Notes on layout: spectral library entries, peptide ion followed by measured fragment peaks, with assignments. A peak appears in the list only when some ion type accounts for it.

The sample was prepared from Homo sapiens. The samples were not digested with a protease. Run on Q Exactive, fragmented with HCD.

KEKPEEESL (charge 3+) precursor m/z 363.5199
mz[84.045]=9 "immonium E-H2O"
mz[84.081]=32 "immonium K-NH3"
mz[86.097]=100 "immonium L/I"
mz[102.055]=19 "immonium E"
mz[132.102]=30 "y1"
mz[219.134]=3 "y2"
mz[240.134]=6 "b2-H2O"
mz[258.146]=2 "b2"
mz[356.144]=4 "int(PEE)"
mz[371.194]=3 "b6(2+)"
mz[435.713]=5 "b7(2+)"
mz[470.218]=5 "b8-H2O(2+)"
mz[470.721]=6 "b8-NH3(2+)"
mz[479.226]=6 "b8(2+)"
mz[572.221]=2 "int(PEEES)"
Match confidence: high

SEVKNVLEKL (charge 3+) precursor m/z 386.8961
mz[84.045]=11 "immonium E-H2O"
mz[84.081]=17 "immonium K-NH3"
mz[86.097]=100 "immonium L/I"
mz[102.055]=14 "immonium E"
mz[132.102]=16 "y1"
mz[189.087]=26 "a2"
mz[217.082]=16 "b2"
mz[243.150]=13 "y4-NH3(2+)"
mz[260.197]=12 "y2"
mz[371.229]=9 "y3-H2O"
mz[389.239]=10 "y3"
mz[422.269]=5 "y7(2+)"
mz[471.804]=10 "y8(2+)"
mz[502.324]=9 "y4"
mz[558.288]=7 "b5"
mz[657.354]=5 "b6"
mz[715.435]=7 "y6"
Match confidence: very high

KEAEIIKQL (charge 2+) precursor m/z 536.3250
mz[84.045]=17 "immonium E-H2O"
mz[84.081]=44 "immonium K-NH3"
mz[86.097]=100 "immonium L/I"
mz[101.071]=20 "immonium Q"
mz[102.055]=21 "immonium E"
mz[132.102]=54 "y1"
mz[240.134]=17 "b2-H2O"
mz[242.150]=24 "y2-H2O"
mz[243.134]=22 "y2-NH3"
mz[260.160]=15 "y2"
mz[371.224]=10 "y3-NH3"
mz[388.257]=12 "y3"
mz[461.774]=11 "b8-H2O(2+)"
mz[462.267]=10 "b8-NH3(2+)"
mz[470.780]=13 "b8(2+)"
mz[527.818]=24 "p-NH3(2+)"
mz[571.306]=12 "b5"
mz[684.393]=23 "b6"
mz[812.486]=23 "b7"
mz[814.512]=9 "y7"
Match confidence: very high

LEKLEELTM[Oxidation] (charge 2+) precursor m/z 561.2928
mz[84.045]=9 "immonium E-H2O"
mz[84.081]=13 "immonium K-NH3"
mz[86.097]=100 "immonium L/I"
mz[102.055]=16 "immonium E"
mz[166.053]=52 "y1"
mz[203.103]=7 "y2-CH4SO"
mz[215.139]=39 "a2"
mz[243.134]=37 "b2"
mz[267.101]=39 "y2"
mz[552.288]=9 "p-H2O(2+)"
mz[613.354]=9 "b5"
mz[742.397]=7 "b6"
mz[855.481]=9 "b7"
mz[879.455]=10 "y7"
Match confidence: very high